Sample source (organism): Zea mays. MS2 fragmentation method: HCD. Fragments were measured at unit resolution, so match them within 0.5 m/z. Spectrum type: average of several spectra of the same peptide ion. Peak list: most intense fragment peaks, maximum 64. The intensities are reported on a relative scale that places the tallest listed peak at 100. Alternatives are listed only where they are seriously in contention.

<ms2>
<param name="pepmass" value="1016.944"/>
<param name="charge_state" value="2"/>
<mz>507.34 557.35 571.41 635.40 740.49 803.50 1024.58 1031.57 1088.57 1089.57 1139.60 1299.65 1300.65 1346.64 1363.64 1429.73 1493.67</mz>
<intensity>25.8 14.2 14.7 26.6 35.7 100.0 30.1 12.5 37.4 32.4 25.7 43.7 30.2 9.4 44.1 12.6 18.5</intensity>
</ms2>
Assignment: AIN[Deamidated]GALEC[Carbamidomethyl]N[Deamidated]GNNPAQM[Oxidation]NAR
Chance of being right: 80%
Other contenders: something else [20%]
Ions assigned: 803.50 (y7), 1363.64 (y12), 1299.65 (a13), 1088.57 (y10), 1089.57 (y10 iso1), 635.40 (y5), 507.34 (y4), 1031.57 (y9), 1346.64 (y12-NH3)